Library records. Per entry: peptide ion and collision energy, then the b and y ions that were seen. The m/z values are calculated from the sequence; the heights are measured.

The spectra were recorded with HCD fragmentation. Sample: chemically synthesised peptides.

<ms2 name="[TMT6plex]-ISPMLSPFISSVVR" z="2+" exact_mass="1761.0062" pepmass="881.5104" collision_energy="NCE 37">
<peak_mz>175.119 274.187 343.254 373.256 430.286 460.288 527.339 547.320 658.380 660.404 710.387 771.464 807.472 858.496 904.525 991.557 1102.617 1104.641 1215.701 1235.682 1302.733 1332.734 1389.765 1419.766 1488.833 1587.902</peak_mz>
<rel>42 5 100 4 89 6 2 10 28 4 1 32 3 51 42 37 20 20 6 11 6 92 13 95 4 10</rel>
<ann>"y1+" "y2+" "b1+" "y3+" "b2+" "y4+" "b3+" "y5+" "b4+" "y6+" "y13++" "b5+" "y7+" "b6+" "y8+" "y9+" "b8+" "y10+" "b9+" "y11+" "b10+" "y12+" "b11+" "y13+" "b12+" "b13+"</ann>
</ms2>

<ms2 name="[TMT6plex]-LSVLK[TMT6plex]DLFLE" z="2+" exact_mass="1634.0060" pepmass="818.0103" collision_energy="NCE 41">
<peak_mz>148.060 261.145 343.254 430.286 500.352 529.355 557.865 614.407 642.439 687.942 744.484 993.582 1106.666 1114.724 1292.766</peak_mz>
<rel>1 2 23 26 7 22 100 22 14 13 2 3 2 2 2</rel>
<ann>"y1+" "y2+" "b1+" "b2+" "b5++" "b3+" "b6++" "b7++" "b4+" "b8++" "b9++" "y6+" "y7+" "b6+" "y9+"</ann>
</ms2>

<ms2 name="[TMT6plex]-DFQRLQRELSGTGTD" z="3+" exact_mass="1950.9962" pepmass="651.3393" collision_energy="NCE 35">
<peak_mz>134.045 235.092 292.114 345.197 388.716 492.266 509.288 587.338 651.859 804.410</peak_mz>
<rel>4 6 1 6 3 2 2 1 100 3</rel>
<ann>"y1+" "y2+" "y3+" "b1+" "b4++" "b2+" "b6++" "b7++" "b8++" "y14++"</ann>
</ms2>

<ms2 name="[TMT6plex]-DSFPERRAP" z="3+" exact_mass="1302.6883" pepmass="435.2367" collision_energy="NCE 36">
<peak_mz>116.071 250.159 343.209 345.197 363.206 432.229 436.741 480.257 481.251 499.310 579.298 628.353 676.350 725.405 805.393</peak_mz>
<rel>2 17 21 36 14 100 7 57 20 3 65 1 1 9 7</rel>
<ann>"y1+" "y4++" "y3+" "b1+" "y6++" "b2+" "y7++" "y8++" "b6++" "y4+" "b3+" "y5+" "b4+" "y6+" "b5+"</ann>
</ms2>

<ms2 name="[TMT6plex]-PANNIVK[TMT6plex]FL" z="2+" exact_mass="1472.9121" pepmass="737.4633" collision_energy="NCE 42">
<peak_mz>132.102 327.223 398.260 512.303 598.382 626.346 636.428 671.916 735.497 739.430 838.498 848.581 962.624 1076.667 1147.704</peak_mz>
<rel>2 4 38 36 45 100 56 11 40 65 44 12 9 8 4</rel>
<ann>"y1+" "b1+" "b2+" "b3+" "b7++" "b4+" "y3+" "b8++" "y4+" "b5+" "b6+" "y5+" "y6+" "y7+" "y8+"</ann>
</ms2>

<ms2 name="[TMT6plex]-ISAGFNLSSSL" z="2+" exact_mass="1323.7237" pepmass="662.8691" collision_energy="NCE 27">
<peak_mz>132.102 219.134 306.166 343.254 393.198 558.345 705.413 819.456 932.540 1019.572 1106.604</peak_mz>
<rel>9 38 18 8 9 21 25 100 51 34 17</rel>
<ann>"y1+" "y2+" "y3+" "b1+" "y4+" "b4+" "b5+" "b6+" "b7+" "b8+" "b9+"</ann>
</ms2>

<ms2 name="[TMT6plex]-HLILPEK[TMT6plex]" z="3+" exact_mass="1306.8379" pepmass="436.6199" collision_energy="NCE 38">
<peak_mz>184.118 240.660 297.202 301.689 367.229 376.276 480.313 505.318 593.397 602.371 706.481 715.455</peak_mz>
<rel>3 7 2 30 90 50 100 40 34 65 3 3</rel>
<ann>"b1++" "b2++" "b3++" "y3++" "b1+" "y1+" "b2+" "y2+" "b3+" "y3+" "b4+" "y4+"</ann>
</ms2>

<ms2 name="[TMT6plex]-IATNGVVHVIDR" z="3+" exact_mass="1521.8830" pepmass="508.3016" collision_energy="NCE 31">
<peak_mz>175.119 290.146 320.182 343.254 369.716 403.230 414.291 419.251 447.761 504.783 511.303 515.339 560.837 590.825 617.379 629.382 639.357 674.893 686.403 738.426 785.472 837.494 884.540 894.516</peak_mz>
<rel>55 6 100 12 39 43 12 3 5 2 44 14 12 4 1 8 99 9 94 48 60 2 34 3</rel>
<ann>"y1+" "y2+" "y5++" "b1+" "y6++" "y3+" "b2+" "y7++" "y8++" "y9++" "b8++" "b3+" "b9++" "y11++" "b10++" "b4+" "y5+" "b11++" "b5+" "y6+" "b6+" "y7+" "b7+" "y8+"</ann>
</ms2>

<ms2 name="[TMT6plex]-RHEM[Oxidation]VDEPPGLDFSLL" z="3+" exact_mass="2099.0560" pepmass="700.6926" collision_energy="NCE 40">
<peak_mz>132.102 245.186 326.690 332.218 386.271 400.208 449.742 507.255 523.330 571.777 620.303 652.373 668.829 697.340 753.882 799.408 811.396 884.930 898.477 1013.504 1142.546 1239.599 1393.673</peak_mz>
<rel>6 20 5 1 11 5 4 100 4 87 56 10 7 81 10 2 47 1 2 24 30 2 2</rel>
<ann>"y1+" "y2+" "b3++" "y3+" "b1+" "b4++" "b5++" "b6++" "b2+" "b7++" "b8++" "b3+" "b9++" "b10++" "b11++" "b4+" "b12++" "b13++" "b5+" "b6+" "b7+" "b8+" "b10+"</ann>
</ms2>